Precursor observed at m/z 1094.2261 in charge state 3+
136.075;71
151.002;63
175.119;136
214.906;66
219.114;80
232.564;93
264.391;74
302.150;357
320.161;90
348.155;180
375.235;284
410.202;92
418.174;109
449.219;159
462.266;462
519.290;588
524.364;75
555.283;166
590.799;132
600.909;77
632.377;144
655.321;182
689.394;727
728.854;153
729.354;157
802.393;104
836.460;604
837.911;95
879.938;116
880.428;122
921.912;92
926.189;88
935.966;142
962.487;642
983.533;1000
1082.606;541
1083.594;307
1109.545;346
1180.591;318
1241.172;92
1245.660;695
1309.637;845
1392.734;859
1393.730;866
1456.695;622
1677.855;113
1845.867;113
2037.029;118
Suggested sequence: [Carbamyl]-SASFWRAIFAEFFATLFYVFFGLGSSLR
Match confidence: 45%
Competing matches: something else 55%
Observed mass: 3279.656 Da
Ions assigned:
175.119  y1
375.235  y3
462.266  y4
519.290  y5
632.377  y6
689.394  y7
836.460  y8
983.533  y9
1082.606  y10
1245.660  y11
1392.734  y12
962.487  b8
1109.545  b9
555.283  b9++
1180.591  b10
590.799  b10++
1309.637  b11
655.321  b11++
1456.695  b12
728.854  b12++
802.393  b13++
837.911  b14++
418.174  b4-H2O
935.966  b16-H2O++
219.114  internal FA
302.150  internal FAT-H2O
320.161  internal FAT
348.155  internal FAE
136.075  immonium Y
729.354  b12++ 13C
1393.730  y12 13C

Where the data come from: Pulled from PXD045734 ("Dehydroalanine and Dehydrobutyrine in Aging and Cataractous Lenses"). The biological source of the sample is Homo sapiens. Experimental condition: material: lens fiber cells; extract: urea-insoluble fraction; lens region: outer nucleus. Protein cleavage by trypsin. Data were collected with HCD fragmentation on Q Exactive.